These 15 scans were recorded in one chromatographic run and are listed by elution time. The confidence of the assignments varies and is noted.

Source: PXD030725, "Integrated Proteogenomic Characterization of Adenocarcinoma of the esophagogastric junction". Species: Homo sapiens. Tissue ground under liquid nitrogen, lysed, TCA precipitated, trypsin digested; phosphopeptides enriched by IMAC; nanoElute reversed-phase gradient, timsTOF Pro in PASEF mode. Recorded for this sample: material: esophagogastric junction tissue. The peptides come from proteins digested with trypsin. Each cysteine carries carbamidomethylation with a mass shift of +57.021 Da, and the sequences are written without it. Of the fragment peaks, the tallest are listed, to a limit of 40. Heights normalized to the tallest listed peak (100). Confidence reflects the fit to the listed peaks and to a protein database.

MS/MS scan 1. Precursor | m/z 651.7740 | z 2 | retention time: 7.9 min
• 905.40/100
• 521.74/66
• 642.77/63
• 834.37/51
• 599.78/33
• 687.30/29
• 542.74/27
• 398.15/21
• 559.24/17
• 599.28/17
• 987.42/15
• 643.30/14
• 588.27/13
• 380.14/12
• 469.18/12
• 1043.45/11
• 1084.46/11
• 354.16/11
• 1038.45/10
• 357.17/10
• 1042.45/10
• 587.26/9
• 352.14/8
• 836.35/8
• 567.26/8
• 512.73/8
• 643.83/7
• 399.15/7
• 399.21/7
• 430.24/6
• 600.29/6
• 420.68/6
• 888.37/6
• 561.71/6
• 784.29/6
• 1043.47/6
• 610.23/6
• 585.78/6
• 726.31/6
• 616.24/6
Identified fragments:
y3 +SHR	399.21
y4 +C	559.24
y5 +Q	687.30
y6 +F	834.37
y7 +A	905.40
y8 +H	1042.45
y8^2	521.74
y9^2 +M	587.26
b3 +EMH	398.15
b4 +A	469.18
b5 +F	616.24
y7-NH3	888.37
y8-H2O^2	512.73
b3-H2O	380.14
b6-H2O	726.31
prec-H2O^2	642.77
y8 iso1	1043.45
Possible identities:
- EMHAFQCSHR | very high
Modifications: only the fixed ones | Bond coverage: 7 of 9 | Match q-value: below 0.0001

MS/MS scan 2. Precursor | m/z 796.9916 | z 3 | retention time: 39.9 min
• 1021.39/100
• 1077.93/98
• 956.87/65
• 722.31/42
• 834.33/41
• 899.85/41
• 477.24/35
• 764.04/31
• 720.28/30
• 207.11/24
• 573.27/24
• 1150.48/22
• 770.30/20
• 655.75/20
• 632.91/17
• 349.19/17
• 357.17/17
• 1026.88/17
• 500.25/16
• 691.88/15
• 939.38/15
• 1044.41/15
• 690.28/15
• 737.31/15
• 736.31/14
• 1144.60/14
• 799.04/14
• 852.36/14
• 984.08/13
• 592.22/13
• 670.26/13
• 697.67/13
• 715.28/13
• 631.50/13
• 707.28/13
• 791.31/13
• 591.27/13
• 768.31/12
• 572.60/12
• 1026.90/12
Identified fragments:
y3^2 +HEK	207.11
y5 +CY	736.31
y8 +NYH	1150.48
y9^2 +C	655.75
y10^2 +E	720.28
y12^2 +EV	834.33
y13^2 +M	899.85
y14^2 +N	956.87
y15^2 +E	1021.39
y16^2 +L	1077.93
b4	477.24
b5 +N	591.27
b6 +M	722.31
b5-H2O	573.27
prec-NH3^3	791.31
internal-LEN	357.17
Possible identities:
- SFLENMEVECNYHCYHEK | very high
Modifications: only the fixed ones | Bond coverage: 10 of 17 | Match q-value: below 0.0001

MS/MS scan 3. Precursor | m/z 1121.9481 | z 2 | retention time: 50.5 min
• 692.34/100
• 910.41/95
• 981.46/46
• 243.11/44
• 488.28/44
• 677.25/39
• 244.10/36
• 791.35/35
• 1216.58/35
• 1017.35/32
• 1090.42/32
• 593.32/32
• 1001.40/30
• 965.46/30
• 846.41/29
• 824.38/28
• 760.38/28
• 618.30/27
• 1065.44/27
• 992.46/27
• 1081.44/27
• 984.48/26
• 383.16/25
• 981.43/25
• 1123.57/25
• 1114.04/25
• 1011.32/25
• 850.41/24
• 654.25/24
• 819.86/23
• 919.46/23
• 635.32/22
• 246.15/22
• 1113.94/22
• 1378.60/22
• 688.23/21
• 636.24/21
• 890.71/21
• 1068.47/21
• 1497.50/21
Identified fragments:
y2 +AR	246.15
y4 +LE	488.28
y5 +M(ox)	635.32
y6 +G	692.34
y8 +SM	910.41
y9 +A	981.46
y12 +YSF	1378.60
b2 +NQ	243.11
y5-NH3	618.30
y8-CH4SO	846.41
b4-H2O	383.16
b7-NH3	688.23
b9-NH3	1011.32
Possible identities:
- NQASCGSCYSFASMGM(ox)LEAR | high
Modifications: oxidation on M16 | Bond coverage: 8 of 19 | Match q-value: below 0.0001

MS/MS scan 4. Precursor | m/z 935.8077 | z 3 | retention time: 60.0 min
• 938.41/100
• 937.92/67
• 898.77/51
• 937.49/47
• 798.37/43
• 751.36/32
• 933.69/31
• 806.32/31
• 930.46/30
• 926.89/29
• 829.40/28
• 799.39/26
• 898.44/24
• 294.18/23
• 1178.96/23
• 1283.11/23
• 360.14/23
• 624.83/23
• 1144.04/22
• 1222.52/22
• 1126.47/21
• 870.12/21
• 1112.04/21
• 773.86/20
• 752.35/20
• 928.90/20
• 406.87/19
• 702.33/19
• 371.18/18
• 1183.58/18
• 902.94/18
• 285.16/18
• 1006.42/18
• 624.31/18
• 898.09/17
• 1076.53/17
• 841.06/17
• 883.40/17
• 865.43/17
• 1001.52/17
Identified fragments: -
Possible identities:
- IKDNINCLFQHCIQALGEEHPIR | low

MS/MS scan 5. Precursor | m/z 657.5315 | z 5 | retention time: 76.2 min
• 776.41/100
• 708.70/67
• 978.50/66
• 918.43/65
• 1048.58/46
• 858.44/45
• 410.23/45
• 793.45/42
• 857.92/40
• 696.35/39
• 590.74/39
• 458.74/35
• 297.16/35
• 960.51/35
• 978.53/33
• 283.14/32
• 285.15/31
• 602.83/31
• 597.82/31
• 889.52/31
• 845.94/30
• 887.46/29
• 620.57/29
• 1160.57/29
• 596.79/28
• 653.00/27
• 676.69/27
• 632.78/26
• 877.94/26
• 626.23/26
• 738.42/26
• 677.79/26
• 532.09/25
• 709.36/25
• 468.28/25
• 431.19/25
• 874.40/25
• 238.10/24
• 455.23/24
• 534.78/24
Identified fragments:
y10	1048.58
y16^2	857.92
y19^2 +GAL	978.50
y21^3 +PA	708.70
b8	887.46
b10 +SW	1160.57
y9-NH3	960.51
Possible identities:
- KDLSQAPFSWPAGALVAQACHAATAALHTHR | low

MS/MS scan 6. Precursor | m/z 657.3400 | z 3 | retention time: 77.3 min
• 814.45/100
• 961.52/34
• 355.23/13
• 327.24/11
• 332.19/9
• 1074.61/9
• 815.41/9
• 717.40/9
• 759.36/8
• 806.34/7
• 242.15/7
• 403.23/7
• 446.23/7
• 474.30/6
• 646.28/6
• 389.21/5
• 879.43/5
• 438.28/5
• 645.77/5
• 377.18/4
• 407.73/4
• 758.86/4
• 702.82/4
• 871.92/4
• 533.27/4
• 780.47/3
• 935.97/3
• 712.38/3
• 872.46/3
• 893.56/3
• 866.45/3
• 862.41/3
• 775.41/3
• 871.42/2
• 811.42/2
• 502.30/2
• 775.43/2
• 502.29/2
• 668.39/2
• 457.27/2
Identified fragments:
y4	446.23
y7 +CAE	806.34
y11^2	645.77
y13^2 +LL	758.86
y14^2 +L	815.41
y15^2 +Q	879.43
y16^2 +L	935.97
b14^2	811.42
y11^2 iso1	646.28
Possible identities:
- VLQLLLEAFHCAEPSSR | high
Modifications: only the fixed ones | Bond coverage: 8 of 16 | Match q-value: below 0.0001

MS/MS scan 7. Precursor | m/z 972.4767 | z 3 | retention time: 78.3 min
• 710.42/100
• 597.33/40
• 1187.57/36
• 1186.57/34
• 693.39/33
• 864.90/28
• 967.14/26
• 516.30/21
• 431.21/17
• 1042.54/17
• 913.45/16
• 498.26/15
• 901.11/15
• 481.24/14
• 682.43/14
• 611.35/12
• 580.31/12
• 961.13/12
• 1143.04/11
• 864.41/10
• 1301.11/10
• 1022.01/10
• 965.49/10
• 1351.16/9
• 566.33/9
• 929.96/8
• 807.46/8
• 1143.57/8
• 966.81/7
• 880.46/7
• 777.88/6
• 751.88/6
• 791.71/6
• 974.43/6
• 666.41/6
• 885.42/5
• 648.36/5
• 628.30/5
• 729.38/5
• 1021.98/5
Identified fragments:
y5	628.30
y17^2	1022.01
y19^2 +NQ	1143.04
y20^2 +S	1186.57
y23^2 +TDI	1351.16
y23^3	901.11
b4	431.21
prec-NH3^3	966.81
Possible identities:
- TLTDISNQWDNTLHLASTYLSHQEK | high
Modifications: none | Bond coverage: 6 of 24 | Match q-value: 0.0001

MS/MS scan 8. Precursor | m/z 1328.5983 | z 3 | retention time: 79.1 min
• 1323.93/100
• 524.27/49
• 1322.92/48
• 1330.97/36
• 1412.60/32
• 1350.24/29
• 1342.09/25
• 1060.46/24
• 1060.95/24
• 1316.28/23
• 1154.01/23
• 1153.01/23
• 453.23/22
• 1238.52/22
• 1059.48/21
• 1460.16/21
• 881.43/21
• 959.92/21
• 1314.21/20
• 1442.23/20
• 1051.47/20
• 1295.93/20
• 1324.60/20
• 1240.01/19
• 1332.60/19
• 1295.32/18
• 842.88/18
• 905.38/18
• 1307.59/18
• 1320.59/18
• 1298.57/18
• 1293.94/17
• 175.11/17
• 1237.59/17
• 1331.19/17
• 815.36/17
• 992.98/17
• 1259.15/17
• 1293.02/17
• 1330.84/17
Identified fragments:
y3 +MFR	453.23
y4 +A	524.27
y7 +EDL	881.43
y25^2	1332.60
y26^2 +C	1412.60
b12	1320.59
b20^2	1059.48
b24^2	1238.52
y11-NH3	1307.59
y27-H2O^2	1460.16
prec-NH3^3	1322.92
Possible identities:
- M(ox)AAISESNINLCGSHCGVSIGEDGPSQMALEDLAMFR | low
- MAAISESNINLCGSHCGVSIGEDGPSQM(ox)ALEDLAMFR | very low
The fragments leave the site open.

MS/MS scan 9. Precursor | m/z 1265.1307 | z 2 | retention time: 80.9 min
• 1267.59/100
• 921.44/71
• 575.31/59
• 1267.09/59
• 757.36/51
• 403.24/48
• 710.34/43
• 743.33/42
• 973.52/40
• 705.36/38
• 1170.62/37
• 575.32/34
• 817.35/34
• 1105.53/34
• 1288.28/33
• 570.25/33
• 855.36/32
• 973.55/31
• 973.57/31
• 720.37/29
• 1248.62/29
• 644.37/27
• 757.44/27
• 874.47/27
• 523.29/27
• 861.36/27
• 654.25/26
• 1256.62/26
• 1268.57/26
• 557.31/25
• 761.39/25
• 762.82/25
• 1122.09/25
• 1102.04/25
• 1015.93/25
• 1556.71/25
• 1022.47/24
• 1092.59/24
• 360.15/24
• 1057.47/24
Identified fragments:
y9	1057.47
y14	1556.71
b5	575.32
b7 +EG	761.39
b8 +L	874.47
b9 +V	973.52
b5-H2O	557.31
prec-NH3^2	1256.62
Possible identities:
- SQLFVEGLVQGNVTSTESMDFLK | low

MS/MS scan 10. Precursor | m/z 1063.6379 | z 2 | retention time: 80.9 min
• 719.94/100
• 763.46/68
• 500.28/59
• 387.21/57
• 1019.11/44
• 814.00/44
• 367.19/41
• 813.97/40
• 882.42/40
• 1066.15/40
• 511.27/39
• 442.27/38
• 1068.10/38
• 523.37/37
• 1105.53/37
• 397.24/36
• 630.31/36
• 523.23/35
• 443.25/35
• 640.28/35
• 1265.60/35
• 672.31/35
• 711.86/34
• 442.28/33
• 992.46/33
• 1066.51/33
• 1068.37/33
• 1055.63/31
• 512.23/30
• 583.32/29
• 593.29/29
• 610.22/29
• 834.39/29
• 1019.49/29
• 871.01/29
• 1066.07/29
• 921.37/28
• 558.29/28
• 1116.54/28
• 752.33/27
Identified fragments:
y4	442.28
y14^2	719.94
y15^2 +S	763.46
y16^2 +T	814.00
b3 +CIL	387.21
b4 +L	500.28
b5-H2O	583.32
Possible identities:
- CILLTSPGPHALLLVVPLGR | high
Modifications: only the fixed ones | Bond coverage: 5 of 19 | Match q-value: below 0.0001

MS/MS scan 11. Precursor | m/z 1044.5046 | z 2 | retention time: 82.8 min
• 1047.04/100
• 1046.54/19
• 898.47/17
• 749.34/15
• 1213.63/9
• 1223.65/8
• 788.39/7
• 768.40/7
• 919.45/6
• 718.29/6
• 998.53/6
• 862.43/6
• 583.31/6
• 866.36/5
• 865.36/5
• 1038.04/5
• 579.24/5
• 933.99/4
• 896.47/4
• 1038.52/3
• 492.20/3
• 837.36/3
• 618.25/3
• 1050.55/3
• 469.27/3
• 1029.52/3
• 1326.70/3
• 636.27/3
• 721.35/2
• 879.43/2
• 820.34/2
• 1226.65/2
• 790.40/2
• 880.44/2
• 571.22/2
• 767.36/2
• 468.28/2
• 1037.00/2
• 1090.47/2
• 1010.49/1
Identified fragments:
y7	788.39
y9 +PL	998.53
y11 +PQ	1223.65
b5	718.29
b6 +F	865.36
b8 +PQ	1090.47
a6	837.36
b6 iso1	866.36
Possible identities:
- FMYFEFPQPLPVCGDIK | high
Modifications: only the fixed ones | Bond coverage: 4 of 16 | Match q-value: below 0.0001

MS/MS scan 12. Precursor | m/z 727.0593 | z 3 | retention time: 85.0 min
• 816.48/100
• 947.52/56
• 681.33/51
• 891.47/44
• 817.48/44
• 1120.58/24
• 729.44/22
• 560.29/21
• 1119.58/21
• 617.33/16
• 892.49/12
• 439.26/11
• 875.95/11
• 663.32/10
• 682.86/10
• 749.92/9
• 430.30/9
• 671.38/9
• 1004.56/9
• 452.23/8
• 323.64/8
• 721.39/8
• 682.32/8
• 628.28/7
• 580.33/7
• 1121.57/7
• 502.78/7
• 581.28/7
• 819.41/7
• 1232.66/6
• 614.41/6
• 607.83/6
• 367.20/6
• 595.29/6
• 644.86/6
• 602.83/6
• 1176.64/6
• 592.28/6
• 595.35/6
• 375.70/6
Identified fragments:
y6	819.41
y7 +K	947.52
y12^2	749.92
b6	681.33
b10	1119.58
b10^2	560.29
b11 +L	1232.66
b6-H2O	663.32
b11-H2O^2	607.83
prec-NH3^3	721.39
b10 iso1	1120.58
Possible identities:
- LQSTNHPNNLLKELNKCR | low

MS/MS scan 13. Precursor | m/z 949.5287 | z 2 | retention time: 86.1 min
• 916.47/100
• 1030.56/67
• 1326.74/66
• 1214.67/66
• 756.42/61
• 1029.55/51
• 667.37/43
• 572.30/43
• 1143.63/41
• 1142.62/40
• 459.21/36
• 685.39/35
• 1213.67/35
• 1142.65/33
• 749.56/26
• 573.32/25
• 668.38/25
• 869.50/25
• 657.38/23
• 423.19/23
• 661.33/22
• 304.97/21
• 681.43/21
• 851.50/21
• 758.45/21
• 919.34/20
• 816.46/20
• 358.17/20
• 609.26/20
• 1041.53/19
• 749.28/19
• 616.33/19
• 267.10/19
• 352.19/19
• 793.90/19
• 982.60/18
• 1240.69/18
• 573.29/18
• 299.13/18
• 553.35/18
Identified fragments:
y7	916.47
y8 +L	1029.55
y9 +L	1142.65
y10 +A	1213.67
y11 +L	1326.74
b6	572.30
b7 +L	685.39
b8 +A	756.42
b9 +L	869.50
b10 +L	982.60
b7-H2O	667.37
b9-H2O	851.50
internal-SQAA	358.17
Possible identities:
- TSQAALLALLEQELIER | high
Modifications: none | Bond coverage: 5 of 16 | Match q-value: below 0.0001

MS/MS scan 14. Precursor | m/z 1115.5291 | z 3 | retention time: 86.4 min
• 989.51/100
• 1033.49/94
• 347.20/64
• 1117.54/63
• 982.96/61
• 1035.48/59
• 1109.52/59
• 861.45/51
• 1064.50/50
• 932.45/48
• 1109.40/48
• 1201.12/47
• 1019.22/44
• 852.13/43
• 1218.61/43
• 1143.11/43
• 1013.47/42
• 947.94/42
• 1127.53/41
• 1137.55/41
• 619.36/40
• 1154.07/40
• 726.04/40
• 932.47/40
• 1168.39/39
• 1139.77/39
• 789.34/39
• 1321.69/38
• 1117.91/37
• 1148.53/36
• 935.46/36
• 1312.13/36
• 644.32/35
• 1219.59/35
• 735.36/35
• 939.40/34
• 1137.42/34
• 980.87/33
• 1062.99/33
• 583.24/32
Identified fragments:
y3 +TAR	347.20
y8	861.45
y9 +A	932.47
y10 +G	989.51
y12 +QT	1218.61
b9	1033.49
y21-NH3^2	1062.99
prec-H2O^3	1109.52
Possible identities:
- LETTWMTAVGLSEMAAEAAYQTGADQASITAR | low

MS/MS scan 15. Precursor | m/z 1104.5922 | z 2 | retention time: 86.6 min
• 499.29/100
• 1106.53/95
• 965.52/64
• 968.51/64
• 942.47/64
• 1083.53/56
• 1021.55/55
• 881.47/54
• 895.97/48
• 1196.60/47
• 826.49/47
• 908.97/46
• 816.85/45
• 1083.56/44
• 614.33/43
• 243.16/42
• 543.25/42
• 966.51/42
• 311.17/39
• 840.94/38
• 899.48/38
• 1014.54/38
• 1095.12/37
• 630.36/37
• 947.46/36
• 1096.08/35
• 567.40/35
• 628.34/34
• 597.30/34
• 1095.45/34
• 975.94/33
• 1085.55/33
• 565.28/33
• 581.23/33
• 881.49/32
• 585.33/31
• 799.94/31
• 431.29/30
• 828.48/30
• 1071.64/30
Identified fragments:
y5	499.29
y6 +E	628.34
y9 +PGV	881.49
y10 +S	968.51
y11 +D	1083.53
y12 +L	1196.60
b5	585.33
b7 +LQ	826.49
prec-NH3^2	1096.08
internal-QWLD	543.25
Possible identities:
- VLLQMLQWLDSPGVEGGPLR | high
Modifications: none | Bond coverage: 8 of 19 | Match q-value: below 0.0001